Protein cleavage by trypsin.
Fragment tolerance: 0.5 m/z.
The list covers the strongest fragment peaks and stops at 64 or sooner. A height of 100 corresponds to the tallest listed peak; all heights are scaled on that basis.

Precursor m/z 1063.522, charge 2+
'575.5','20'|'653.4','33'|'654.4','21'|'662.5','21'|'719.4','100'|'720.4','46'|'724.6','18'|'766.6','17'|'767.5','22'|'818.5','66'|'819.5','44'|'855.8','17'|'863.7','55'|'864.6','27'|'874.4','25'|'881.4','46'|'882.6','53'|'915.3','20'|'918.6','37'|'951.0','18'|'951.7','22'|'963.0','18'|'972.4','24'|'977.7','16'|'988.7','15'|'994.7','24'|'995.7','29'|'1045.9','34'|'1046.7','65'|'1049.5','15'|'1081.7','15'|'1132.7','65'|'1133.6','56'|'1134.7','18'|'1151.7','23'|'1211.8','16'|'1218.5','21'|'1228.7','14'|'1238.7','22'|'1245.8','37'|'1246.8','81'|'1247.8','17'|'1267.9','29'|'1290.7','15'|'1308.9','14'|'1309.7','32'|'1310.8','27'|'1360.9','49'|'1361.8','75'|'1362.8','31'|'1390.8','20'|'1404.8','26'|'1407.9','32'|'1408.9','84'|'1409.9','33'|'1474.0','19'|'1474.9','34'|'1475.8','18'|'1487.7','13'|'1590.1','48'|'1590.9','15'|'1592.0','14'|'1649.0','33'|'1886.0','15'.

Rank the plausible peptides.
LASEHDIDLSQVVGSGFEGR(+10.01) (prob. 0.99)

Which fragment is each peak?
y5 = 575.5 | b6 = 653.4 | y6 = 662.5 | y7 = 719.4 | y7 isotope = 720.4 | b7 = 766.6 | y8 = 818.5 | y8 isotope = 819.5 | y16^2+ = 863.7 | b8 = 881.4 | b9 = 994.7 | y10 = 1045.9 | b10 = 1081.7 | y11 = 1132.7 | y11 isotope = 1133.6 | y12-NH3 = 1228.7 | y12 = 1245.8 | b12-H2O = 1290.7 | b12 = 1308.9 | y13 = 1360.9 | b13-NH3 = 1390.8 | b13 = 1407.9 | y14 = 1474.0

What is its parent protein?
Dihydrolipoamide acetyltransferase component of pyruvate dehydrogenase complex (NWMN_1421, A0A0H3K8P0), residues 131 to 150.

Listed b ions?
b6, b7, b8, b9, b10, b12 and b13.